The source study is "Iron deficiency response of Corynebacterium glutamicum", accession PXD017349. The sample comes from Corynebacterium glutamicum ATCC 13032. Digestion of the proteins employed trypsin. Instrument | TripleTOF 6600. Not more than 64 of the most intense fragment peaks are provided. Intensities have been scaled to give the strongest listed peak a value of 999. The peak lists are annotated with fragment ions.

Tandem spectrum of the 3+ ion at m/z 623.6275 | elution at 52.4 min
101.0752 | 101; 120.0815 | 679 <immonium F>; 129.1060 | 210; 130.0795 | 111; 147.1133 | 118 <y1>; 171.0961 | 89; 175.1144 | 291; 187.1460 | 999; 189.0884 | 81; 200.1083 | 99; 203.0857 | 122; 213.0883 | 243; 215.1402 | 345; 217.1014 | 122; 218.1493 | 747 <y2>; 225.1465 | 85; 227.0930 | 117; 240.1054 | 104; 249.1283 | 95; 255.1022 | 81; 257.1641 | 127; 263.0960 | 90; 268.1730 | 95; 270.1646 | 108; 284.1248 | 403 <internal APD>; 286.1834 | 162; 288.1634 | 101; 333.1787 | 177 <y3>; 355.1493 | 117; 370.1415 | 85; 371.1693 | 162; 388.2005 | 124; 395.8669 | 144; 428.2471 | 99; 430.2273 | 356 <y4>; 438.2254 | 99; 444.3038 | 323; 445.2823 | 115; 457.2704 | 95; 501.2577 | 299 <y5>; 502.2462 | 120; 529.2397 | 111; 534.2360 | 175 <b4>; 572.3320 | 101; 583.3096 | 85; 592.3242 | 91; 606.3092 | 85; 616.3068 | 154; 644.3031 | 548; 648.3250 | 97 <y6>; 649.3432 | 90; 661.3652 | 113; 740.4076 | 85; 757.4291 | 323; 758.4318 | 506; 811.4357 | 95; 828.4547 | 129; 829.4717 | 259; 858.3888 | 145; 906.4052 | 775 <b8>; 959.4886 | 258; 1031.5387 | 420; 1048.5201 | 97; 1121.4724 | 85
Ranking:
  FDDRVTGDVDTFAPDAK: secure, 99%
Modified residues: none
Chemical formula: C81H121N21O30
Monoisotopic mass: 1867.8588 Da
Precursor error: +1.0 ppm
Explained intensity: 29%
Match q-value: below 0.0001
Protein match: Acetolactate synthase large subunit (ilvB, P42463)
Residues: 303-319
Species: Corynebacterium glutamicum
Residues the ladder does not order: F1-R4, V5-D8, V9-T11